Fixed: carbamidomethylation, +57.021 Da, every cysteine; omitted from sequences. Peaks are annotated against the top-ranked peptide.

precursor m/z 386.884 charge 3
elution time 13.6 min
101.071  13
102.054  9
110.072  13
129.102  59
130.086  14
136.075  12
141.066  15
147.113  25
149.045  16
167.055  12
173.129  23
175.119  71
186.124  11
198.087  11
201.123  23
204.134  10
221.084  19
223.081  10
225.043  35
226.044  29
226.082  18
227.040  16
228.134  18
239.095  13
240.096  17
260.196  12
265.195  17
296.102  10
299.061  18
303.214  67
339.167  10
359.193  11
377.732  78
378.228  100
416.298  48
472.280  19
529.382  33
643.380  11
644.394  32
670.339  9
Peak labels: 147.113: y1 +K | 260.196: y2 +L | 359.193: b3 +KTE | 472.280: b4 +L | 129.102: y1-H2O | 130.086: y1-NH3 | 670.339: y6-NH3 | 102.054: Imm-E
Candidate: KTELPNSELK
Conf.: probable
Mods: none; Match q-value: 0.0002; Protein match: Sco1-related protein (VC_A0038, Q9KNC7); Taxon: Vibrio cholerae; Order taken from the database: K1-E3, P5-E8

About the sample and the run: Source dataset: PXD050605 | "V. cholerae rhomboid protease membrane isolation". Organism of origin: Vibrio cholerae O1 biovar El Tor str. N16961. Cells lysed by French Press, membranes pelleted by ultracentrifugation, SDS-PAGE gel cut into 10 bands, in-gel trypsin digestion, nanoLC-MS/MS on Orbitrap Fusion Lumos, data-dependent acquisition. The sample: strain: N16961; material: membrane fraction; fraction: gel band 10. For digestion, trypsin was used. Measured on Orbitrap Fusion Lumos.